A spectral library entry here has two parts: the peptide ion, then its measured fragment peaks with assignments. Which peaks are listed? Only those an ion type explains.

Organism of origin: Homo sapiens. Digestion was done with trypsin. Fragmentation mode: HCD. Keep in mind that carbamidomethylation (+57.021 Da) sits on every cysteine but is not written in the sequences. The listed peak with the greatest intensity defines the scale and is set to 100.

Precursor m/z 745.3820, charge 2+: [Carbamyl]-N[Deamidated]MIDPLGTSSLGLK
129.102 3 y_1-H2O
130.086 3 y_1-NH3
147.113 9 y_1
262.086 2 a_2
272.070 12 b_2-H2O
290.081 100 b_2
317.218 19 y_3
385.153 6 b_3-H2O
386.141 9 b_3-NH3
403.166 9 b_3
430.308 5 y_4
486.790 2 y_10^2+
500.181 39 b_4-H2O
517.337 7 y_5
518.193 9 b_4
604.363 10 y_6
615.247 9 b_5
705.427 3 y_7
736.873 3 p-NH3^2+
762.438 29 y_8
954.566 5 y_10-H2O
972.573 66 y_10
1087.599 20 y_11
1200.691 2 y_12
Confidence: 99%